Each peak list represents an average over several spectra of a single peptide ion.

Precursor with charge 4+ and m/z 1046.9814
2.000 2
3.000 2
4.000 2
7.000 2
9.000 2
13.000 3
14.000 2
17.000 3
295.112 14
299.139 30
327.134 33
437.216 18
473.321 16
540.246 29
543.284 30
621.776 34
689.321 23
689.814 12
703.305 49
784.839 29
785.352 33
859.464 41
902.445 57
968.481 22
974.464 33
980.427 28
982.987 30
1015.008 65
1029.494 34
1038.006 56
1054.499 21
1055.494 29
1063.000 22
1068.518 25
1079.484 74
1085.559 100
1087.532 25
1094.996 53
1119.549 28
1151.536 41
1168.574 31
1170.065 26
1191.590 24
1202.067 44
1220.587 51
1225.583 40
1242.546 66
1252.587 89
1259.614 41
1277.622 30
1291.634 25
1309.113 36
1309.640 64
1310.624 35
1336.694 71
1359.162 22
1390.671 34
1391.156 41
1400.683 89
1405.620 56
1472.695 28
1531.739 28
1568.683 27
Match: MYGEKQENVYYYITTLNENYHMPAM(+15.99)PEGAEEGIRK (0.85); else anything else (0.15)
Elemental formula: C184H274N46O60S3 | Monoisotopic mass: 4183.8966 Da | Matched intensity: 64% | Species: Escherichia coli | Order not fixed by the main ion series: M1-Y2, G3-N8, N17-H21, P23-M25, P26-E27, G28-E31, G32-K35
What each peak is: 295.112: b2; 299.139: int(YY-CO); 327.134: int(YY); 473.321: y4; 540.246: b9++; 543.284: y10++; 621.776: b10++; 703.305: b11++; 784.839: b12++; 785.352: b12++ M+1; 859.464: y8; 980.427: b8; 1063.000: y19-CH4SO++; 1068.518: y10-NH3; 1079.484: b9; 1085.559: y10; 1094.996: y19++; 1119.549: y20-CH4SO++; 1151.536: y20++; 1170.065: y21-CH4SO++; 1202.067: y21++; 1220.587: y22-CH4SO++; 1242.546: b10; 1252.587: y22++; 1309.113: y23++; 1336.694: y13-CH4SO; 1390.671: y24++; 1391.156: y24++ M+1; 1400.683: y13; 1405.620: b11; 1531.739: y14; 1568.683: b12

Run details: Sample: Escherichia coli. The experiment used HCD for fragmentation.